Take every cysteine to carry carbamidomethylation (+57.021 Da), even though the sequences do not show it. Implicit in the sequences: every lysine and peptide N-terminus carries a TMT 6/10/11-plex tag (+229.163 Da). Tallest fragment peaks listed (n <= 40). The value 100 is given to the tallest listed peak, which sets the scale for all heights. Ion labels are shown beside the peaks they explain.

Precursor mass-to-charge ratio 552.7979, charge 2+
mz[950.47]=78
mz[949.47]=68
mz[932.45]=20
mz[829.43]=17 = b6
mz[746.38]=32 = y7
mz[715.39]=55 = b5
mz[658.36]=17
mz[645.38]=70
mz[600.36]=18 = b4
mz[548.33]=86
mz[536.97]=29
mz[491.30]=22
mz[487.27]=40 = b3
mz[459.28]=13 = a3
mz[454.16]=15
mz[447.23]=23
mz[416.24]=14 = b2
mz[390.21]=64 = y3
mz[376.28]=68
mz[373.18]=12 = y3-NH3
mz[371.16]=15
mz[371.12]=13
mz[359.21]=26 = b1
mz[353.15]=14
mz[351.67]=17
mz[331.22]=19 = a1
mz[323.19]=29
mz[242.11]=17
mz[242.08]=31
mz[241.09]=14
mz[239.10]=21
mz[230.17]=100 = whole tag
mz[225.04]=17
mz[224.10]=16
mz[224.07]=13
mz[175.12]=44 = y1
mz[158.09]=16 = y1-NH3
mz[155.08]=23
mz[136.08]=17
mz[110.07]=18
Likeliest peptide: Q(+0.98)GALN(+0.98)NTR 99%
Modifications: deamidation on Q1 and deamidation on N5 | Molecular formula: C42[13C]4H78N13[15N]O17 | Backbone bonds with an ion: 7 of 7 | Protein's organism: Mus musculus | Precursor neutral mass: 1103.581 Da | Residues whose order the peaks leave open: none

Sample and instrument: Taxon: Mus musculus. Sample details: strain: C57BL/6J; material: pancreatic islets.